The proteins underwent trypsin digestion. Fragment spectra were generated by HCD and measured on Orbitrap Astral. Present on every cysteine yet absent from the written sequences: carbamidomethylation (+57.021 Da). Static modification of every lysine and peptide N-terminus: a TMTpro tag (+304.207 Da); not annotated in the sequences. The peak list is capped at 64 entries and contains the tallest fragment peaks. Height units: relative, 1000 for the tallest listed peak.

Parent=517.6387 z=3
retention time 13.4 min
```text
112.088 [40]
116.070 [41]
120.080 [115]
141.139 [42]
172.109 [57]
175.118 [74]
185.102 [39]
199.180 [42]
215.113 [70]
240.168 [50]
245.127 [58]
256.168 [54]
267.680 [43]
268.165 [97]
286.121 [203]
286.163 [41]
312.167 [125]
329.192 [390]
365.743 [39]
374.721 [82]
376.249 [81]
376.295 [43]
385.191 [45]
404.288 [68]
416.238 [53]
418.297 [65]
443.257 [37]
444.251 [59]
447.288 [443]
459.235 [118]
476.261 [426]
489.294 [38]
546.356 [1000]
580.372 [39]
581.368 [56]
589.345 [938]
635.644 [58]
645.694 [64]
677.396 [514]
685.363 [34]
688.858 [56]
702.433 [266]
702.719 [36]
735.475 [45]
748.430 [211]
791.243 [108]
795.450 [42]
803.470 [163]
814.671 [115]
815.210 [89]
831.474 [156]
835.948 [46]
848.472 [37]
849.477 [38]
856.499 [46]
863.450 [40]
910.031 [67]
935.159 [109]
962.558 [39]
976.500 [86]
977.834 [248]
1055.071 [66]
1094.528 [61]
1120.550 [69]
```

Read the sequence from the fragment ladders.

The precursor ion (m/z 517.6387, charge 3+) has a neutral mass of 1549.894 Da.

y-ion series, C-terminus onward, starting at 19.018 (water plus a proton):
y1 175.118: +156.100 = R
y3 329.192: +154.074 = perhaps G + P (order unknown)
y4 476.261: +147.069 = F
y5 589.345: +113.084 = L/I
y6 702.433: +113.088 = L/I
y7 803.470: +101.037 = T
Whole peptide (MH+) minus the last y ion: 747.43 = an unresolved gap

In the b series, reading runs from the N-terminus and begins at a proton (1.007):
b1 376.249: +375.242 = A with the terminal +304.21
b2 447.288: +71.039 = A
b3 546.356: +99.068 = V
b4 677.396: +131.040 = M
b5 748.430: +71.034 = A
b6 849.477: +101.047 = T
b7 962.558: +113.081 = L/I

So far the sequence reads AAVMATLLF[gap 154.074]R, with masses in place of the unread parts. I and L are not distinguished.

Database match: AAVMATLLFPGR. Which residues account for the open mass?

154.074 = PG (calculated 154.074)
Its calculated mass is 1549.898 Da, and the precursor gives 1549.894.

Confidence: 99%
Peak annotations: y_1 at 175.12, y_3 at 329.19, y_4 at 476.26, y_5 at 589.35, y_6 at 702.43, y_7 at 803.47, b_1 at 376.25, b_2 at 447.29, b_3 at 546.36, b_4 at 677.40, b_5 at 748.43, b_6 at 849.48, b_7 at 962.56, y_2-NH3 at 215.11, y_3-NH3 at 312.17, y_4-NH3 at 459.24, y_8-H2O at 856.50, b_6-H2O at 831.47, int FP at 245.13, immonium R-NH3 at 112.09, immonium F at 120.08